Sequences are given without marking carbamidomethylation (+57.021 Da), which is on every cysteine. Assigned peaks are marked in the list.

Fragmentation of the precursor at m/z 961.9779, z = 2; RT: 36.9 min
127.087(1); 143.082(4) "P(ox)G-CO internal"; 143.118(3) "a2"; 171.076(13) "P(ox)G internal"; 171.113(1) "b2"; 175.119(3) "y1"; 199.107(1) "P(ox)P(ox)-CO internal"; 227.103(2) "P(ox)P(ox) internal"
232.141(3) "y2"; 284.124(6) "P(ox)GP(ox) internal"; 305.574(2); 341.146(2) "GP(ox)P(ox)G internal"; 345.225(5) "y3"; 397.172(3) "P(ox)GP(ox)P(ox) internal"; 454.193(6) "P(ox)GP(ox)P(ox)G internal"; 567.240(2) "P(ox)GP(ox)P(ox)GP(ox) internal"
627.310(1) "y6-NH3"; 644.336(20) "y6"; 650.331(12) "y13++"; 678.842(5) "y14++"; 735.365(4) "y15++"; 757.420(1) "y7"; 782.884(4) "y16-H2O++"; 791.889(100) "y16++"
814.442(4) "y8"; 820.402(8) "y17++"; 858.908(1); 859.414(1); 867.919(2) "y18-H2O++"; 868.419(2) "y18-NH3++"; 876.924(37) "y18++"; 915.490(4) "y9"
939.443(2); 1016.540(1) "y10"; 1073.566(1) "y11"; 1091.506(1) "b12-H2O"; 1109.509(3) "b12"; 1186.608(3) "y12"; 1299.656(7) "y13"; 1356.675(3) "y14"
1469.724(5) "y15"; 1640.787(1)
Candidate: GIP(ox)GP(ox)P(ox)GP(ox)P(ox)GTTGLP(ox)GELGR
Conf.: 75%

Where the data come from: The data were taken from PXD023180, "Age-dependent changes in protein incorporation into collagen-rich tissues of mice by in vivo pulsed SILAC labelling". Taxonomy: Mus musculus. Conditions of this sample: treatment: pulsed SILAC heavy lysine diet. The protease here was trypsin. Method used for fragmentation: HCD.